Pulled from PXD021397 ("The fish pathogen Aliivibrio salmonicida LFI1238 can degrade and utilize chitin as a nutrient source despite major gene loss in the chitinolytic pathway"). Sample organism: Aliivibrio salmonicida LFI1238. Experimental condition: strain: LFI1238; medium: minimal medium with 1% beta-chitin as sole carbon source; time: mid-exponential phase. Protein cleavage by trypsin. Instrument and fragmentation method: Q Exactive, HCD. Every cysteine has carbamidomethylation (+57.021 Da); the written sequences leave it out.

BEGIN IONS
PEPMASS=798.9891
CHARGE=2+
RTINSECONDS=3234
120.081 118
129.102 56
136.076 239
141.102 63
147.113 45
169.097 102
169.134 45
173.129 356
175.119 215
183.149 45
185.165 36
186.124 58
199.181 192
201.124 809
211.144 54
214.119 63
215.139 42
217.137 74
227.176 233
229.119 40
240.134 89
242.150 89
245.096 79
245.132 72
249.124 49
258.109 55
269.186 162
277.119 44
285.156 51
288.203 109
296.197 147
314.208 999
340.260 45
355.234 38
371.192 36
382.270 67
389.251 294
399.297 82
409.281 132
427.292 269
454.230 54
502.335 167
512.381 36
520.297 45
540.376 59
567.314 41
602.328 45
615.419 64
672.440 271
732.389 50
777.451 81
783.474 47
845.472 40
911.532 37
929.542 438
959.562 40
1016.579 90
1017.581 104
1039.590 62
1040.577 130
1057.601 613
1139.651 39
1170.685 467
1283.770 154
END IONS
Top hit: SLLLLQEQGLITLR (confidence 99%)
Mods: none
Molecular formula: C72H129N19O21
Theoretical neutral mass: 1595.9610 Da
Intensity explained: 75%
Bonds covered: 11 of 13
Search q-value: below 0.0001
From protein: Lipoprotein (metQ, B6EHZ4)
Precursor neutral mass: 1595.964 Da
Identified fragments: y(1) = 175.12; y(2) = 288.20; y(3) = 389.25; y(4) = 502.34; y(5) = 615.42; y(6) = 672.44; y(8) = 929.54; y(9) = 1057.60; y(10) = 1170.69; y(11) = 1283.77; b(2) = 201.12; b(3) = 314.21; b(4) = 427.29; b(5) = 540.38; y(7)-NH3 = 783.47; y(8)-H2O = 911.53; y(9)-H2O = 1039.59; y(9)-NH3 = 1040.58; y(9)-H2O^2+ = 520.30; b(3)-H2O = 296.20; b(4)-H2O = 409.28; a(2) = 173.13; a(4) = 399.30; a(5) = 512.38; int(LL-CO) = 199.18; int(IT) = 215.14; int(LL) = 227.18; int(LQ) = 242.15; int(QE) = 258.11; int(LLL) = 340.26; int(LLQ) = 355.23; int(LQE) = 371.19